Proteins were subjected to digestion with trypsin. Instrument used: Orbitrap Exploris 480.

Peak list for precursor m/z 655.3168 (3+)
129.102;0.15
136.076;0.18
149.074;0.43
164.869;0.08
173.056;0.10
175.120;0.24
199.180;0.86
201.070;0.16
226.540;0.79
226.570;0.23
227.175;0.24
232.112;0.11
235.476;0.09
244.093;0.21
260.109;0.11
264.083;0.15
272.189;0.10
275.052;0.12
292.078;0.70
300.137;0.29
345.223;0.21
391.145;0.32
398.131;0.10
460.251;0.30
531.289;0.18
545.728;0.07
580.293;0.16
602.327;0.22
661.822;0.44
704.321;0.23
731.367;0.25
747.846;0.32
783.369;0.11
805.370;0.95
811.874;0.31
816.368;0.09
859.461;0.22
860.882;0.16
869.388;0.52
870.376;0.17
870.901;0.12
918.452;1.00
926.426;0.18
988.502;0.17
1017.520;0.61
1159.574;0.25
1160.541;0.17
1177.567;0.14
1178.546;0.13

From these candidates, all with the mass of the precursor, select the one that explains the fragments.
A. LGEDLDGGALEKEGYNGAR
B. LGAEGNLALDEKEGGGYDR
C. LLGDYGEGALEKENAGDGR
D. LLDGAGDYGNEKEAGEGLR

Candidate D: LLDGAGDYGNEKEAGEGLR.

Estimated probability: 0.99
Matched peaks: 805.370 b8; 199.180 a2; 869.388 y17^2+; 661.822 y12^2+; 747.846 y14^2+; 811.874 y16^2+; 1159.574 y11; 731.367 y7; 227.175 b2; 175.120 y1; 859.461 y8; 602.327 y6; 345.223 y3; 244.093 internal-NE; 136.076 imm. Y; 531.289 y5; 988.502 y9; 580.293 y11^2+; 860.882 y17-NH3^2+; 783.369 y15^2+; 173.056 internal-DG
Likely interfering peptide: MC[Carbamidomethyl]VITEDGVER (2+, m/z 654.80): 292.078 b2; 391.145 b3; 460.251 y4; 704.321 y6; 918.452 y8; 1017.520 y9